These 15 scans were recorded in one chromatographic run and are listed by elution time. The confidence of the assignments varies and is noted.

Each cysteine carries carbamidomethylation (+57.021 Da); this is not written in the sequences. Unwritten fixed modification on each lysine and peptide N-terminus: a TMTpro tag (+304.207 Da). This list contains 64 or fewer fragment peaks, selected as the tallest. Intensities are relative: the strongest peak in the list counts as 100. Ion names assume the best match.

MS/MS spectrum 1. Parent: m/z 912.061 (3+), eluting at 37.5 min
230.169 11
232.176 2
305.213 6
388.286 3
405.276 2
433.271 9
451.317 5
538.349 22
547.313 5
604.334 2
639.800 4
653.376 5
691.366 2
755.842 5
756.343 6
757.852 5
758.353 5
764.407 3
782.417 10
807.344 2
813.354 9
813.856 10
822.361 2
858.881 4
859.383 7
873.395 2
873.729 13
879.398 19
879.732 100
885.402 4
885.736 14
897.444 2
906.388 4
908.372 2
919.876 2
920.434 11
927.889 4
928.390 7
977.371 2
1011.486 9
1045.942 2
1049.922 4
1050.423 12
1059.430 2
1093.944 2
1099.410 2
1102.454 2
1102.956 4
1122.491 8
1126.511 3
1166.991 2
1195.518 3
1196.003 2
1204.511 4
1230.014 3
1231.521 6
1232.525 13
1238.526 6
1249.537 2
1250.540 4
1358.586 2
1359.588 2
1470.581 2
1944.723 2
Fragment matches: intact tag 305.213 | a1 405.276 | b1 433.271 | y1 451.317 | y2 538.349 | b2 547.313 | b3 604.334 | b9^2 639.800 | y3 653.376 | b4 691.366 | b11-H3PO4^2 755.842 | b11-H3PO4^2 isotope 756.343 | y10-H3PO4^2 757.852 | y10-H3PO4^2 isotope 758.353 | y4-H2O 764.407 | y4 782.417 | b12-H3PO4^2 813.354 | b12-H3PO4^2 isotope 813.856 | y12-H3PO4^2 858.881 | y12-H3PO4^2 isotope 859.383 | precursor-H3PO4^3 879.398 | y5 897.444 | precursor-NH3^3 906.388 | b6 920.434 | b14-H3PO4^2 927.889 | b14-H3PO4^2 isotope 928.390 | y6 1011.486 | b16-H3PO4^2 1049.922 | y17-H3PO4^2 1102.454 | y17-H3PO4^2 isotope 1102.956 | b8 1122.491 | y7 1126.511 | y9-H3PO4 1358.586 | y9-H3PO4 isotope 1359.588
Matches: {"QNGSNDSDRYS(ph)DNDEDSK": "99%"}

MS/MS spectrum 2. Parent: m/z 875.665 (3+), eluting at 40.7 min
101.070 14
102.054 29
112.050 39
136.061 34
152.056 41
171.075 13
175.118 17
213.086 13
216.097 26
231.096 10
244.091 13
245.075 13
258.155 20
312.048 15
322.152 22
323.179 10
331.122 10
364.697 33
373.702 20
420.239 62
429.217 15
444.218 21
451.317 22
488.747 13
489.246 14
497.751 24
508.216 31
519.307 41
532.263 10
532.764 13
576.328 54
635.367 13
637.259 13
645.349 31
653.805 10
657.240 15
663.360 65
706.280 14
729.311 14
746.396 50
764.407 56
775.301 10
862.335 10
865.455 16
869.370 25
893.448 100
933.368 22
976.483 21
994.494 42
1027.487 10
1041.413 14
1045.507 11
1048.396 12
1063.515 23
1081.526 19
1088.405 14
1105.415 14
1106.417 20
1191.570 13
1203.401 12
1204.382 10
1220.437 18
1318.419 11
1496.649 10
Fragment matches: imm(Q) 101.070 | imm(E) 102.054 | y1 175.118 | int. TE-H2O 213.086 | int. SQ 216.097 | int. TE 231.096 | int. QD 244.091 | y2-CH4SO 258.155 | y2 322.152 | int. SQD 331.122 | b1 420.239 | y4-CH4SO 444.218 | y4 508.216 | b2 519.307 | b3 576.328 | a4 635.367 | y5 637.259 | b4-H2O 645.349 | b4 663.360 | y6-H3PO4 706.280 | b5-H2O 746.396 | b5 764.407 | a6 865.455 | b6 893.448 | b7-H2O 976.483 | b7 994.494 | b8-H2O 1063.515 | b8 1081.526 | b9-H2O 1191.570 | y11-H3PO4 1203.401 | y12-H3PO4 1318.419 | b12 1496.649
Matches: {"DVGSTETSQDGDASS(ph)S(ph)EGEM(ox)R": "55%", "DVGSTETSQDGDAS(ph)SS(ph)EGEM(ox)R": "40%"}
Positional isomers that this scan does not fully resolve.

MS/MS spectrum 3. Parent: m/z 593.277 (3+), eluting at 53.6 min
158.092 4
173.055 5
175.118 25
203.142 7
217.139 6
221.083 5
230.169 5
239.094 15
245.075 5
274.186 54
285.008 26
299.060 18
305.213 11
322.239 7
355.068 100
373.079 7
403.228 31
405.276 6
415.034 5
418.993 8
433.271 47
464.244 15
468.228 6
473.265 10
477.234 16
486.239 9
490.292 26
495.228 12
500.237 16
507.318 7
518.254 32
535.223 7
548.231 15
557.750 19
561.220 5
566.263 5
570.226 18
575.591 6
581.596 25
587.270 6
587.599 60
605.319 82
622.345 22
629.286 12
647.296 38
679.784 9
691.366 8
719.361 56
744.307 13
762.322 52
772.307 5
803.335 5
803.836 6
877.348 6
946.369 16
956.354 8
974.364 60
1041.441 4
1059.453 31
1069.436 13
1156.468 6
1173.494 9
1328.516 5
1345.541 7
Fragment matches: y1-NH3 158.092 | int. GD 173.055 | y1 175.118 | int. DE 245.075 | y2 274.186 | intact tag 305.213 | y3 403.228 | a1 405.276 | b1 433.271 | b2-NH3 473.265 | b2 490.292 | y4 518.254 | precursor-H2O^3 587.270 | precursor-NH3^3 587.599 | b3 605.319 | y5-H2O 629.286 | y5 647.296 | a4 691.366 | b4 719.361 | y6-H2O 744.307 | y6 762.322 | y7 877.348 | y8 946.369 | y9-H2O 1041.441 | y9 1059.453 | y10-NH3 1156.468 | y10 1173.494 | y12-NH3 1328.516 | y12 1345.541
Matches: {"QGDNIS(-h2o)DDEDEVR": "90%"}

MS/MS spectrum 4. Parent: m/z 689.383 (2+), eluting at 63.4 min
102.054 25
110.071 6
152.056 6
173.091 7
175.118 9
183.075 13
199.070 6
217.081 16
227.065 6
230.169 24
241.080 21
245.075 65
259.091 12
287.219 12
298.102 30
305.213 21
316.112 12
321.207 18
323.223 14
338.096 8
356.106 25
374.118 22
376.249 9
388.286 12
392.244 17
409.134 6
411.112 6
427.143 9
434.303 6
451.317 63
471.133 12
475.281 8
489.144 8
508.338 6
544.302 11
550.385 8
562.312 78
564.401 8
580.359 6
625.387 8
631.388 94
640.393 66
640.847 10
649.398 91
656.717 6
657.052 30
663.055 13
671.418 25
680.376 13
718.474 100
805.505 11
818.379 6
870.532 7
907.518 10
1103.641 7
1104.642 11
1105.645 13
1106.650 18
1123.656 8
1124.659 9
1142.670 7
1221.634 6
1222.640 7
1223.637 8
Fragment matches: intact tag 305.213 | b1 392.244 | y1 451.317 | b3-H3PO4 562.312 | y2 564.401 | precursor-H3PO4^2 640.393 | precursor-H2O^2 680.376 | y4 718.474
Matches: {"SST(ph)PGLK": "65%", "SS(ph)TPGLK": "30%"}
Positional isomers that this scan does not fully resolve.

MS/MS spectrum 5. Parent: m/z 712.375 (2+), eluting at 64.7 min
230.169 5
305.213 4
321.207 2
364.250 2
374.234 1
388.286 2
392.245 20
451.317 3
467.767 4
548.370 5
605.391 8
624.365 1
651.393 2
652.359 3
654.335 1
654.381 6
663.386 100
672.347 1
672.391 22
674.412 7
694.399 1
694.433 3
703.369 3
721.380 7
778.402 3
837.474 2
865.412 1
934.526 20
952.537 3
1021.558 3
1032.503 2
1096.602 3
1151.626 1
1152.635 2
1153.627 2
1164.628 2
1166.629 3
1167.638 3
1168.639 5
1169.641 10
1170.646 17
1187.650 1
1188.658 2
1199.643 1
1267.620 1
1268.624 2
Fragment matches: intact tag 305.213 | a1 364.250 | b1 392.245 | y1 451.317 | y6-H3PO4^2 467.767 | y2 548.370 | y3 605.391 | a3 624.365 | b3 652.359 | precursor-H3PO4^2 663.386 | y4-H3PO4 674.412 | precursor-H2O^2 703.369 | b4-H3PO4 721.380 | b5-H3PO4 778.402 | y5-H3PO4 837.474 | y6-H3PO4 934.526 | y6 1032.503
Matches: {"SPYS(ph)GPK": "99%"}

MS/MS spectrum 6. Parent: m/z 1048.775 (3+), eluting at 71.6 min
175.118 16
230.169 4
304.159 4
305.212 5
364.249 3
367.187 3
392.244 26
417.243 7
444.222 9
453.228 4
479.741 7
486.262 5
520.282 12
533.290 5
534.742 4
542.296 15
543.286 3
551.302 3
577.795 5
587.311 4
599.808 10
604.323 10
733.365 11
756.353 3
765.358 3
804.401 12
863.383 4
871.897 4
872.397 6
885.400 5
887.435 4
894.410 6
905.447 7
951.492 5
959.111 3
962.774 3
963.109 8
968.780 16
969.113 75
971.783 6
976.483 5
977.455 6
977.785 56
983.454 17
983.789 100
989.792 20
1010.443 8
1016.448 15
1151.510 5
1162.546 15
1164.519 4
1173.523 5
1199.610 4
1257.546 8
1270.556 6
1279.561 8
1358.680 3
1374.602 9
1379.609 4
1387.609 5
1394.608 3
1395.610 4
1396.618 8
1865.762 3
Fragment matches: y1 175.118 | y2 304.159 | intact tag 305.212 | a1 364.249 | b1 392.244 | y3 417.243 | y4-H3PO4 486.262 | y9-H3PO4^2 534.742 | y5-H3PO4 587.311 | b3 604.323 | b4 733.365 | b5 804.401 | b6-H2O 887.435 | b6 905.447 | b7 976.483 | b9 1162.546 | b15 1865.762
Matches: {"SPDEATAADQESEDDLS(ph)ASRTS(ph)LER": "35%", "SPDEATAADQESEDDLSAS(ph)RTS(ph)LER": "35%", "SPDEATAADQES(ph)EDDLSASRTS(ph)LER": "20%"}
Positional isomers that this scan does not fully resolve.

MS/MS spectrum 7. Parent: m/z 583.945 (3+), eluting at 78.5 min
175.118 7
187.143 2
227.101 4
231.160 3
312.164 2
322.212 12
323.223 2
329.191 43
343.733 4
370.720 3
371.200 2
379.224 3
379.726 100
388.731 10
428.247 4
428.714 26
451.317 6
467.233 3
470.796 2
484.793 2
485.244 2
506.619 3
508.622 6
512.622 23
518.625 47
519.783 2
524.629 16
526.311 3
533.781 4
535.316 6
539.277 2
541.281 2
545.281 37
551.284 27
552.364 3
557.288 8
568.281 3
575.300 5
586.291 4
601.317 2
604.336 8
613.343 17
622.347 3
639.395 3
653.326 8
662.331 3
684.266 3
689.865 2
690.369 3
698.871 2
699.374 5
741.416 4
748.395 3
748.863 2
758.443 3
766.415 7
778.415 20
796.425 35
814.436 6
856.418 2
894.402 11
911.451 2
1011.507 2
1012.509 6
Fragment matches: y1 175.118 | b1^2 231.160 | y3-NH3 312.164 | b3-H3PO4^2 322.212 | y3 329.191 | b3^2 371.200 | b4-H3PO4^2 379.726 | b5-H3PO4^2 428.247 | b4^2 428.714 | b6-H3PO4^2 484.793 | y5-H3PO4 485.244 | b6^2 533.781 | b7-H3PO4^2 535.316 | precursor-H3PO4^3 551.284 | b7-H2O^2 575.300 | y6-H3PO4 586.291 | b9-H3PO4^2 662.331 | y6 684.266 | y7-H3PO4 699.374 | b4-H3PO4 758.443 | y8-H3PO4 796.425 | b4 856.418 | y8 894.402 | y9-H3PO4 911.451
Matches: {"RIS(ph)DPLTSS(ph)PGR": "90%"}

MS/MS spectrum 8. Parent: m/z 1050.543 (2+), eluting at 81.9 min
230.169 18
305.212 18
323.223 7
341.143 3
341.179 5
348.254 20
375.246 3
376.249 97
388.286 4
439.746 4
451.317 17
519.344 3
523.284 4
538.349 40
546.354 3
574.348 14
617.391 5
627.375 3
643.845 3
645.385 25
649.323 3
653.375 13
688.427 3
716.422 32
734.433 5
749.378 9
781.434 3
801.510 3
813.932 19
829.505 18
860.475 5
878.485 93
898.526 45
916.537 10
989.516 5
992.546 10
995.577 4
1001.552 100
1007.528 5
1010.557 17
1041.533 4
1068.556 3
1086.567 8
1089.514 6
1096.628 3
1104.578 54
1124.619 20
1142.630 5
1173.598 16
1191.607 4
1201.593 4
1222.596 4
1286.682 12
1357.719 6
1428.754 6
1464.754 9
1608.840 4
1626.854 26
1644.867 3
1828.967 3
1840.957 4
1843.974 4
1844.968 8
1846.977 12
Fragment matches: intact tag 305.212 | int. PQD 341.143 | int. PTAA 341.179 | a1 348.254 | b1 376.249 | y1 451.317 | y2 538.349 | a3 546.354 | b3 574.348 | a4 617.391 | b4-H2O 627.375 | y9-H3PO4^2 643.845 | b4 645.385 | y3 653.375 | a5 688.427 | b5 716.422 | y4 781.434 | a6 801.510 | y13-H3PO4^2 813.932 | b6 829.505 | y5-H2O 860.475 | y5 878.485 | b7-H3PO4 898.526 | y6-H2O 989.516 | b8-H3PO4 995.577 | precursor-H3PO4^2 1001.552 | y6 1007.528 | precursor-H2O^2 1041.533 | y7-H2O 1086.567 | y7 1104.578 | b9-H3PO4 1124.619 | y8-H3PO4 1173.598 | b9 1222.596 | y9-H3PO4 1286.682 | y10-H3PO4 1357.719 | y11-H3PO4 1428.754 | b12-H3PO4 1464.754 | y13-H3PO4 1626.854
Matches: {"APTAALS(ph)PEPQDSK": "99%"}

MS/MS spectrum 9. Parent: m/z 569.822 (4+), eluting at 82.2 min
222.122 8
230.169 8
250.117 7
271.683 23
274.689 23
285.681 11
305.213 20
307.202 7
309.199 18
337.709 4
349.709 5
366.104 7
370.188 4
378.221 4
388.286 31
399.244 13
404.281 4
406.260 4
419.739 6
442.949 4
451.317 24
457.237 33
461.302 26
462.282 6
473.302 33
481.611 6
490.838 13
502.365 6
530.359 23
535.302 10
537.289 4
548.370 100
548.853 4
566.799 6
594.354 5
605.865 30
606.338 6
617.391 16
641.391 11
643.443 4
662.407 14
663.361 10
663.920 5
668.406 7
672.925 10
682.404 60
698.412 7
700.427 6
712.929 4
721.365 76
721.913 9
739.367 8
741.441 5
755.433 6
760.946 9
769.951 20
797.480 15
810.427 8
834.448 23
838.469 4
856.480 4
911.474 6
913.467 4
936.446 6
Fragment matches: y2^2 274.689 | intact tag 305.213 | y3-H3PO4^2 309.199 | int. PTS(ph) 366.104 | b1 406.260 | y1 451.317 | y5^2 457.237 | y7^3 481.611 | y2-H2O 530.359 | b2 535.302 | y2 548.370 | b3 606.338 | y3-H3PO4 617.391 | int. LPK 643.443 | y7-H3PO4^2 672.925 | b7^2 682.404 | b4 721.365 | y7^2 721.913 | b5 834.448 | y5 913.467
Matches: {"TEADLPKPTS(ph)PK": "99%"}

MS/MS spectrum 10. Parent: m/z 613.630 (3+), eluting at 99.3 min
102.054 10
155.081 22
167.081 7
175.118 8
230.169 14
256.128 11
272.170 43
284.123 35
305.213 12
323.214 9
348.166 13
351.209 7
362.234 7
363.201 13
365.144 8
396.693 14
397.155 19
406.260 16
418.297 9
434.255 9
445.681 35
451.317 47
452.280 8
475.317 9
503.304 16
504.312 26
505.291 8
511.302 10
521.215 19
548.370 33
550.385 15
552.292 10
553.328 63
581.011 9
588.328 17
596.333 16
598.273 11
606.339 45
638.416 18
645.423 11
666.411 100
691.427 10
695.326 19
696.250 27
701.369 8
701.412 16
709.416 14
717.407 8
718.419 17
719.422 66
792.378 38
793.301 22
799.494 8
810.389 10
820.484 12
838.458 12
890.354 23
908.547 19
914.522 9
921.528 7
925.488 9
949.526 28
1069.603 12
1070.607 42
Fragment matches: imm(E) 102.054 | int. PG 155.081 | y1 175.118 | y2 272.170 | int. PGE 284.123 | intact tag 305.213 | y6-H3PO4^2 348.166 | y7-H3PO4^2 396.693 | y6^2 397.155 | b1 406.260 | y7^2 445.681 | b2 553.328 | y5-H3PO4 598.273 | a3 638.416 | b3 666.411 | y6-H3PO4 695.326 | y5 696.250 | y7-H3PO4 792.378 | y6 793.301 | b5 820.484 | y7 890.354 | a6 921.528 | b6 949.526
Matches: {"TFLPGEPPPCS(ph)PR": "99%"}

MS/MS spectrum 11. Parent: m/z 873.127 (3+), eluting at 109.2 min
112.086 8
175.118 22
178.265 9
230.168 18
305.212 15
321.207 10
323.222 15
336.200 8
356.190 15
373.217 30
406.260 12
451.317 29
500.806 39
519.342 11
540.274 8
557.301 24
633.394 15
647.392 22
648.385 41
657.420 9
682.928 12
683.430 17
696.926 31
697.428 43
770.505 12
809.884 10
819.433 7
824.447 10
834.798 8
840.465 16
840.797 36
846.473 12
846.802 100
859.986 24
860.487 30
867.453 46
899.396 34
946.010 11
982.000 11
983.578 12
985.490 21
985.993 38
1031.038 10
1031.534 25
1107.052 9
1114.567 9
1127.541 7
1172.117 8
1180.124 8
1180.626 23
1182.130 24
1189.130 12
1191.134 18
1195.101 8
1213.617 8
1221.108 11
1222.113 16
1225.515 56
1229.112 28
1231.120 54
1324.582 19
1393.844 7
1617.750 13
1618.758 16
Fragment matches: imm(R-NH3) 112.086 | y1 175.118 | intact tag 305.212 | y3-NH3 356.190 | y3 373.217 | b1 406.260 | b6^2 500.806 | b2 519.342 | y5-NH3 540.274 | y5 557.301 | b9^2 647.392 | b3 648.385 | b10^2 696.926 | b10^2 isotope 697.428 | precursor-H3PO4^3 840.465 | precursor-H3PO4^3 isotope 840.797 | b13^2 859.986 | b13^2 isotope 860.487 | precursor-NH3^3 867.453 | y7 899.396 | b6-NH3 983.578 | y17^2 985.490 | y17^2 isotope 985.993 | b15^2 1031.038 | b15^2 isotope 1031.534 | b17-NH3^2 1114.567 | b19-NH3^2 1213.617 | y10 1225.515 | y11 1324.582 | y14 1617.750 | y14 isotope 1618.758
Matches: {"TLEPVRPPVVPNDY(ph)VPSPTR": "99%"}

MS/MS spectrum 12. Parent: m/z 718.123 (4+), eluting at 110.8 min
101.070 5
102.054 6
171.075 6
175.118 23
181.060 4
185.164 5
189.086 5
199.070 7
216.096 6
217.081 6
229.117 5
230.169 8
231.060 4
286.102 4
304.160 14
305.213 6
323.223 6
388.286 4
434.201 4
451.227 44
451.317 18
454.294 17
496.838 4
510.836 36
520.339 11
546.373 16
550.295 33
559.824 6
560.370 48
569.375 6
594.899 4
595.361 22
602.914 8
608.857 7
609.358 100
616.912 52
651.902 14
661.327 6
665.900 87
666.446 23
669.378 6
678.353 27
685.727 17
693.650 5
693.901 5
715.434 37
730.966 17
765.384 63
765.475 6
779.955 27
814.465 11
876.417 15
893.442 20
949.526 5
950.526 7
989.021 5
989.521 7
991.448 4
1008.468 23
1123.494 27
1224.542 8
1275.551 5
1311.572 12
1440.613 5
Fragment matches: imm(Q) 101.070 | imm(E) 102.054 | int. ST-H2O 171.075 | y1 175.118 | int. ST 189.086 | int. ES-H2O 199.070 | int. QS 216.096 | int. ES 217.081 | int. VE 229.117 | int. DD 231.060 | y2 304.160 | intact tag 305.213 | y3-NH3 434.201 | y3 451.227 | b3-H3PO4^2 454.294 | b4-H3PO4^2 510.836 | y4 550.295 | b4^2 559.824 | b5-H3PO4^2 560.370 | b5^2 609.358 | b6-H3PO4^2 616.912 | y5-NH3 661.327 | b6^2 665.900 | b7-H3PO4^2 666.446 | y5 678.353 | b7^2 715.434 | b8-H3PO4^2 730.966 | y6 765.384 | b8^2 779.955 | b9-H2O^2 814.465 | y15^2 876.417 | y7 893.442 | b12^2 989.021 | b12^2 isotope 989.521 | y8-NH3 991.448 | y8 1008.468 | y9 1123.494 | y10 1224.542 | y11 1311.572 | y12 1440.613
Matches: {"KTS(ph)LVIVESTDDQSQVFER": "65%", "KT(ph)SLVIVESTDDQSQVFER": "30%"}
Positional isomers that this scan does not fully resolve.

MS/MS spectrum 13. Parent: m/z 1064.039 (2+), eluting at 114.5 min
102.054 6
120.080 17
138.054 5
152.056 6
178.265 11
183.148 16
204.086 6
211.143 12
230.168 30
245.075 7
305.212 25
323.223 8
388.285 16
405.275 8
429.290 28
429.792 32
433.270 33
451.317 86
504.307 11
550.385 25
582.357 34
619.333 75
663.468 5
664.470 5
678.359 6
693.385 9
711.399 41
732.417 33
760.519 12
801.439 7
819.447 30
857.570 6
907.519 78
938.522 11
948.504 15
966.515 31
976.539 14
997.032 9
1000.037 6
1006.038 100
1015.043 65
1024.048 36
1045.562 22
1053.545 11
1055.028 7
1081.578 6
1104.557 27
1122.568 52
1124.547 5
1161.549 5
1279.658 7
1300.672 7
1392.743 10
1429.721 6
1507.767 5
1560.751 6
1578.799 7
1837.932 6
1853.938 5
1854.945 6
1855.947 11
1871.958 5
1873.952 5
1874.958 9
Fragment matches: imm(E) 102.054 | imm(F) 120.080 | intact tag 305.212 | a1 405.275 | b1 433.270 | y1 451.317 | b2 504.307 | y2 582.357 | b3 619.333 | y3-H2O 693.385 | y3 711.399 | b4 732.417 | b5-H2O 801.439 | b5 819.447 | y5 907.519 | a6 938.522 | b6-H2O 948.504 | b6 966.515 | y6-H3PO4 976.539 | precursor-H3PO4^2 1015.043 | b7 1053.545 | precursor-H2O^2 1055.028 | b8-H3PO4 1122.568 | y7 1161.549
Matches: {"QADLSFSS(ph)PVEMK": "99%"}

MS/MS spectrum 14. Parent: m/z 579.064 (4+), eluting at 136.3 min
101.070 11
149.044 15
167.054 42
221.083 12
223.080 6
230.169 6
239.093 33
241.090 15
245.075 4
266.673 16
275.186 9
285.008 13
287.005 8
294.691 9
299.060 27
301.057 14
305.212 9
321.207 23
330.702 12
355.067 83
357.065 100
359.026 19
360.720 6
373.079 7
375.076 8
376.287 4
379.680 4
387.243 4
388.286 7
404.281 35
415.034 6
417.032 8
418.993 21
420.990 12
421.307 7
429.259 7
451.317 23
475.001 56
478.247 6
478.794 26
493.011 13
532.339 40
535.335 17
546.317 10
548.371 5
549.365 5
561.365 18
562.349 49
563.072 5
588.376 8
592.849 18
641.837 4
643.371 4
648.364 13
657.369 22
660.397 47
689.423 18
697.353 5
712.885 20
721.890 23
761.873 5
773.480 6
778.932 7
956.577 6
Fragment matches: imm(Q) 101.070 | y2^2 294.691 | intact tag 305.212 | a1 376.287 | b1 404.281 | y5-H3PO4^2 429.259 | y1 451.317 | y5^2 478.247 | y6-H3PO4^2 478.794 | b2 532.339 | y7-H3PO4^2 535.335 | y2 588.376 | y8-H3PO4^2 592.849 | y8^2 641.837 | b3-NH3 643.371 | y9-H3PO4^2 657.369 | b3 660.397 | y3 689.423 | y9-H2O^2 697.353 | y10-H3PO4^2 721.890 | y10-H2O^2 761.873 | b4 773.480 | y6-H3PO4 956.577
Matches: {"VQQLEEDIVS(ph)VTHK": "98%"}

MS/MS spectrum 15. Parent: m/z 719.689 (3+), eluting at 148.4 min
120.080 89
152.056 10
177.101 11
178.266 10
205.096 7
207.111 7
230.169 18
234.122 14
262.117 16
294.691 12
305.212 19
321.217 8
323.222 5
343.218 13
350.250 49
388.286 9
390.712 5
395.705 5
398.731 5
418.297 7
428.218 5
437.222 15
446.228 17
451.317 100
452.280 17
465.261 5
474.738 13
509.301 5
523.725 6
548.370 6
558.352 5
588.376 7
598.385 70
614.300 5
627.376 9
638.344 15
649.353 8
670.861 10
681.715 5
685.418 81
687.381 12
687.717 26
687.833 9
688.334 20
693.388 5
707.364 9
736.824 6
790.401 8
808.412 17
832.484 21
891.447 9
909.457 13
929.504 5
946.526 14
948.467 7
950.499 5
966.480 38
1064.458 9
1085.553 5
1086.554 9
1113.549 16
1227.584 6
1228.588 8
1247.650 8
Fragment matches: imm(F) 120.080 | int. GF-CO 177.101 | int. GF 205.096 | int. FN-CO 234.122 | int. FN 262.117 | intact tag 305.212 | y1 451.317 | b1 452.280 | b2 509.301 | y2 598.385 | b3 638.344 | y3 685.418 | b4-H3PO4 707.364 | b5-H3PO4 808.412 | y4 832.484 | b6-H3PO4 909.457 | y5-NH3 929.504 | y5 946.526 | b7-H3PO4 966.480 | b7 1064.458 | b8-H3PO4 1113.549 | b9-H3PO4 1227.584 | b9-H3PO4 isotope 1228.588
Matches: {"FGES(ph)TTGFNFSFK": "70%", "FGEST(ph)TGFNFSFK": "20%", "FGESTT(ph)GFNFSFK": "10%"}
Positional isomers that this scan does not fully resolve.

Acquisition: The sample: fraction: 1. The digesting enzyme was trypsin. Dissociation method: HCD.